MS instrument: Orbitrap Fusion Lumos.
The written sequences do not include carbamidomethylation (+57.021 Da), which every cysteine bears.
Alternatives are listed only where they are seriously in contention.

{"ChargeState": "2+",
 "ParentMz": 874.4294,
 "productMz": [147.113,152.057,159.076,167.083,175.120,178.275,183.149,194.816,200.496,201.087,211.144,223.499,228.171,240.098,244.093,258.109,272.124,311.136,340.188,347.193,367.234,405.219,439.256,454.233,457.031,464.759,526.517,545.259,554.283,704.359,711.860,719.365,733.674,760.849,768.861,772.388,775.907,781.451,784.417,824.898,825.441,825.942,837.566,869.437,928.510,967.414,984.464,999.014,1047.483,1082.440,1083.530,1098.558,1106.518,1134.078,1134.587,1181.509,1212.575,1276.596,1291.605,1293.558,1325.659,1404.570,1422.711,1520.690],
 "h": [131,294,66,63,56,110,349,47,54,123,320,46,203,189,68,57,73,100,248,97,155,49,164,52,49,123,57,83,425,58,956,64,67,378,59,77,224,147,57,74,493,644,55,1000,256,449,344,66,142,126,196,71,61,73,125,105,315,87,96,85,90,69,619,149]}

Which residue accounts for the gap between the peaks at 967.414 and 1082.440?
Spacing 115.026 -> aspartate (D), residue mass 115.027.

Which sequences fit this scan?
VKPIEVDPNLS(ph)EAEK
Confidence in the match: 99%

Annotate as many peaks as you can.
mz,ion
147.113,y1
201.087,internal EA
211.144,b2-NH3
228.171,b2
340.188,internal PIE
347.193,y3
439.256,internal PIEV
545.259,y5-H3PO4
554.283,internal PIEVD
711.860,y13-H3PO4++
760.849,y13++
772.388,y7-H3PO4
775.907,y14-H3PO4++
781.451,b7
824.898,y14++
825.441,p-H3PO4++
825.942,p-H3PO4++ isotope
869.437,y8-H3PO4
967.414,y8
984.464,y9-H3PO4
1082.440,y9
1083.530,y10-H3PO4
1181.509,y10
1212.575,y11-H3PO4
1325.659,y12-H3PO4
1422.711,y13-H3PO4
1520.690,y13

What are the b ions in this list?
b2 and b7.

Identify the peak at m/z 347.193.
You are looking at y3 at m/z 347.193, which corresponds to the last 3 residues (AEK), charge 1+.